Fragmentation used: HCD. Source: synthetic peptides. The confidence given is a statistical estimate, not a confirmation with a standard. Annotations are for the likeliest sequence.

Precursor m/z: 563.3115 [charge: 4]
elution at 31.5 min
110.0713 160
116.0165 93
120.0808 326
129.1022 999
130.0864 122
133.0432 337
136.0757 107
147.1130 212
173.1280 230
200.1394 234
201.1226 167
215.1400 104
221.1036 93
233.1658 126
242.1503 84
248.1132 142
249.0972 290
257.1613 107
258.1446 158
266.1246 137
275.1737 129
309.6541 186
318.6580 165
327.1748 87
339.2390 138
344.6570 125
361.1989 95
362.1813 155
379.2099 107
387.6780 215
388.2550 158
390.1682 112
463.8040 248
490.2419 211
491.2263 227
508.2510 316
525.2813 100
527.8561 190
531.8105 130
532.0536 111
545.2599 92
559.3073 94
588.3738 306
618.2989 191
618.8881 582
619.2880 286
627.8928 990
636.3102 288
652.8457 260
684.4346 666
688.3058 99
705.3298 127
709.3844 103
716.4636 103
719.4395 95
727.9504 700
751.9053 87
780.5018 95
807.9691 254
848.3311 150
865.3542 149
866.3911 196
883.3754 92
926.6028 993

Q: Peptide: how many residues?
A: 19 residues.

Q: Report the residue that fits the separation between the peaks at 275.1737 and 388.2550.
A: The spacing of 113.0813 matches leucine or isoleucine (L/I), whose residue mass is 113.0841.

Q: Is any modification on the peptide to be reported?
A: Yes, as follows: carbamidomethylation on C6.

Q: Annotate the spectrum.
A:
147.1130	y1
275.1737	y2
388.2550	y3
588.3738	y5
716.4636	y6
926.6028	y8
463.8040	y8^2
527.8561	y9^2
627.8928	y11^2
684.4346	y12^2
727.9504	y13^2
807.9691	y14^2
266.1246	b2
379.2099	b3
508.2510	b4
636.3102	b5
318.6580	b5^2
883.3754	b7
129.1022	y1-18
130.0864	y1-17
257.1613	y2-18
258.1446	y2-17
618.8881	y11-18^2
719.4395	y13-17^2
248.1132	b2-18
249.0972	b2-17
361.1989	b3-18
362.1813	b3-17
490.2419	b4-18
491.2263	b4-17
618.2989	b5-18
619.2880	b5-17
309.6541	b5-18^2
865.3542	b7-18
173.1280	internal-SI-28
200.1394	internal-AK
201.1226	internal-SI
242.1503	internal-LQ
339.2390	internal-KPL
110.0713	imm(H)
133.0432	imm(C(cam))

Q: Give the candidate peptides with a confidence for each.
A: QHLEQC[Carbamidomethyl]SIEAKPLKSILQK 99%